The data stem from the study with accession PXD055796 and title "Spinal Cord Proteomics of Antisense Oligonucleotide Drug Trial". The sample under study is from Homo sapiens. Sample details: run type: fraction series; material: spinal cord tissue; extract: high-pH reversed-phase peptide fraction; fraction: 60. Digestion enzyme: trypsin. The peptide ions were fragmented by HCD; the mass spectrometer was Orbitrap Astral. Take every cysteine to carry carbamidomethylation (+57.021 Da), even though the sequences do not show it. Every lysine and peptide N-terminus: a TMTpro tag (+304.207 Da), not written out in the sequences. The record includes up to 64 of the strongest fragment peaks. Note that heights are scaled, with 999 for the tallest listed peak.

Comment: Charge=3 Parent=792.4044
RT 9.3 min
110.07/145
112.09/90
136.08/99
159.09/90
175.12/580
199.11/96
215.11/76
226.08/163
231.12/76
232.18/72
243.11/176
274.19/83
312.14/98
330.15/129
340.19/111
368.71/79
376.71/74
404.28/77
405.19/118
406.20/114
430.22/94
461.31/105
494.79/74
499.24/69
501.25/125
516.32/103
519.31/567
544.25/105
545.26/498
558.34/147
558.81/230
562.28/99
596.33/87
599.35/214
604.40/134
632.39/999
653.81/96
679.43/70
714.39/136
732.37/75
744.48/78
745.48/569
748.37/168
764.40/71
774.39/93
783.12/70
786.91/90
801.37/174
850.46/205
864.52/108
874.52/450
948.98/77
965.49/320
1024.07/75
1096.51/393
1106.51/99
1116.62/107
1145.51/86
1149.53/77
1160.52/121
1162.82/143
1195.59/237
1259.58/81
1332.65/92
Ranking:
  VDILENQVMDNHM[Oxidation]ELVR	moderate
  VDILENQVM[Oxidation]DNHMELVR	very weak
Protein's organism: Homo sapiens; Measured neutral mass: 2374.191 Da
Fragment assignments (first sequence):
110.07/145 "Imm-H"
112.09/90 "Imm-R-NH3"
136.08/99 "?"
159.09/90 "?"
175.12/580 "y1"
199.11/96 "?"
215.11/76 "?"
226.08/163 "?"
231.12/76 "?"
232.18/72 "?"
243.11/176 "?"
274.19/83 "y2"
312.14/98 "?"
330.15/129 "?"
340.19/111 "?"
368.71/79 "?"
376.71/74 "?"
404.28/77 "b1"
405.19/118 "?"
406.20/114 "?"
430.22/94 "?"
461.31/105 "?"
494.79/74 "?"
499.24/69 "?"
501.25/125 "?"
516.32/103 "y4"
519.31/567 "b2"
544.25/105 "?"
545.26/498 "?"
558.34/147 "?"
558.81/230 "?"
562.28/99 "?"
596.33/87 "?"
599.35/214 "y5-CH4SO"
604.40/134 "a3"
632.39/999 "b3"
653.81/96 "?"
679.43/70 "?"
714.39/136 "?"
732.37/75 "?"
744.48/78 "?"
745.48/569 "b4"
748.37/168 "?"
764.40/71 "?"
774.39/93 "?"
783.12/70 "?"
786.91/90 "?"
801.37/174 "?"
850.46/205 "y7-CH4SO"
864.52/108 "?"
874.52/450 "b5"
948.98/77 "?"
965.49/320 "y8-CH4SO"
1024.07/75 "?"
1096.51/393 "y9-CH4SO"
1106.51/99 "?"
1116.62/107 "b7"
1145.51/86 "?"
1149.53/77 "?"
1160.52/121 "y9"
1162.82/143 "?"
1195.59/237 "y10-CH4SO"
1259.58/81 "y10"
1332.65/92 "?"